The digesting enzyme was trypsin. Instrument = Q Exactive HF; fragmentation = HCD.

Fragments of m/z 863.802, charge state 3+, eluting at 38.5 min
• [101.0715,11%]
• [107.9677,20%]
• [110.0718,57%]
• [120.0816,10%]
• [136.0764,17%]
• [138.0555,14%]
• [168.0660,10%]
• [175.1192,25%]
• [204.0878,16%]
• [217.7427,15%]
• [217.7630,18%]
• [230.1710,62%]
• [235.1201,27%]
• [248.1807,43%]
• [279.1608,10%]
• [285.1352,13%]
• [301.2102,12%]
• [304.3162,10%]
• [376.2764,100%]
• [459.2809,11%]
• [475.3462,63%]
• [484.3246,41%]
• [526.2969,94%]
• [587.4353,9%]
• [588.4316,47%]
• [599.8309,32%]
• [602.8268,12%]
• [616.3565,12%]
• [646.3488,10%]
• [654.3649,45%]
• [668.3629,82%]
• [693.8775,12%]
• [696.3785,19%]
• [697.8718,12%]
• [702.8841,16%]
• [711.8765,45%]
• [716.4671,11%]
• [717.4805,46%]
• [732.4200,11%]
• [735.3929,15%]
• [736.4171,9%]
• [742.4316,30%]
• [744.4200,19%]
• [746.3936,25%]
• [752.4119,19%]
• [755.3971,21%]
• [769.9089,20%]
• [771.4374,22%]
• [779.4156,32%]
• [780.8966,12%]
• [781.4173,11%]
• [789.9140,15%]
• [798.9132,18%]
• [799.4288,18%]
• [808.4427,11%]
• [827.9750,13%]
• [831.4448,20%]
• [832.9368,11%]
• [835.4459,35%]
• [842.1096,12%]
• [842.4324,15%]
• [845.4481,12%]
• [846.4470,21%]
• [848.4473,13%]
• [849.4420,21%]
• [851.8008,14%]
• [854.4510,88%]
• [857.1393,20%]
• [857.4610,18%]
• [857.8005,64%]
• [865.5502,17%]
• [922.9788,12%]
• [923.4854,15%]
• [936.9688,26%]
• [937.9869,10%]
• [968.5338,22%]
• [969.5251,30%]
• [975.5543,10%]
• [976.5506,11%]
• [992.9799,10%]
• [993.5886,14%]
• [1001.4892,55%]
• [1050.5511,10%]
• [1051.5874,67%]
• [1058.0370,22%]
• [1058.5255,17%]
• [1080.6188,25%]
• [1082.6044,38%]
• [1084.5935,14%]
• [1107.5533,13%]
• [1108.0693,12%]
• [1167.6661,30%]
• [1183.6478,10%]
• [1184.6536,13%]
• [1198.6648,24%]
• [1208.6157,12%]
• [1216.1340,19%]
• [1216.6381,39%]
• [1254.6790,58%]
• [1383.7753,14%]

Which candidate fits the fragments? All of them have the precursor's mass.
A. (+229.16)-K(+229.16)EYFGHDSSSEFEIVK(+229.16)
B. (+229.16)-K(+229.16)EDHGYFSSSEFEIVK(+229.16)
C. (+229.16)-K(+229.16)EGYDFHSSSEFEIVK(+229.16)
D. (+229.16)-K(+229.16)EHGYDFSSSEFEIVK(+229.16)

Answer: C, (+229.16)-K(+229.16)EGYDFHSSSEFEIVK(+229.16). Matches among the b and y ions: 18 for A, 18 for B, 24 for C and 18 for D.

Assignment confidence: firm, 99%
Peak assignments:
m/z 376.28: y1
m/z 526.30: b5++
m/z 668.36: b7++
m/z 1051.59: b5
m/z 857.80: prec-H2O+++
m/z 475.35: y2
m/z 230.17: intact tag
m/z 1254.68: y9
m/z 110.07: imm(H)
m/z 1001.49: b13++
m/z 588.43: y3
m/z 717.48: y4
m/z 711.88: b8++
m/z 599.83: b6++
m/z 1167.67: y8
m/z 936.97: b12++
m/z 1080.62: y7
m/z 746.39: b9-H2O++
m/z 1198.66: b6
m/z 1058.04: b14++
m/z 755.40: b9++
m/z 769.91: y11++
m/z 696.38: y10++
m/z 798.91: b10++
m/z 136.08: imm(Y)
m/z 702.88: b8-H2O++
m/z 789.91: b10-H2O++
m/z 993.59: y6
m/z 285.14: int FH
m/z 1107.55: b15++
m/z 976.55: y6-NH3
m/z 716.47: b2
m/z 992.98: b13-NH3++
m/z 120.08: imm(F)
m/z 587.44: b1